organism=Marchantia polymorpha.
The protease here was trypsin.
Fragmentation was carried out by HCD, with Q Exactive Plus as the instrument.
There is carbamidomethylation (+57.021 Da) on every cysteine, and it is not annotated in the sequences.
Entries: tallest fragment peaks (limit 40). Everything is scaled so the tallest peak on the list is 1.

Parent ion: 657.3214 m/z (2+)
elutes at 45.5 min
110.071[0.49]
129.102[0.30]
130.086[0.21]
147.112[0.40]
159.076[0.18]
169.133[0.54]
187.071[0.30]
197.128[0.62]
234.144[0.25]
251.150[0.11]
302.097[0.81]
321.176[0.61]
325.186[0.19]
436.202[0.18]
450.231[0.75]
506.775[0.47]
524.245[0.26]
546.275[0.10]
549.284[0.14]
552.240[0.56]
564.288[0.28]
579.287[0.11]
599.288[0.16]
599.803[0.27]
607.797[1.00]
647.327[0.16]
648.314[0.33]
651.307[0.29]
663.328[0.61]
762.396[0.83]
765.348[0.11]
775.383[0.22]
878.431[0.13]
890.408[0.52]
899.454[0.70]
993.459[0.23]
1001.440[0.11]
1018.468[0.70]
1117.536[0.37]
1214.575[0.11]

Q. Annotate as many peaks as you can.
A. 110.071 [imm H], 129.102 [y1-H2O], 130.086 [y1-NH3], 147.112 [y1], 159.076 [a2], 187.071 [b2], 234.144 [y2], 251.150 [internal LH], 302.097 [b3], 321.176 [y3], 436.202 [y4], 450.231 [y8²⁺], 506.775 [y9²⁺], 524.245 [a5], 549.284 [y5], 552.240 [b5], 564.288 [y10²⁺], 599.803 [y11²⁺], 648.314 [parent-H2O²⁺], 651.307 [b6], 663.328 [y6], 762.396 [y7], 765.348 [b7], 878.431 [b8], 899.454 [y8], 993.459 [b9]

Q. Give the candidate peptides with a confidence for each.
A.
- DADLHVNLDSSK | confident, 99%
Likely also present: VPVQDQTANWR, charge 2, m/z 657.34; its peaks: 197.128 [b2], 546.275 [y4], 647.327 [y5], 775.383 [y6], 890.408 [y7], 1018.468 [y8], 1117.536 [y9]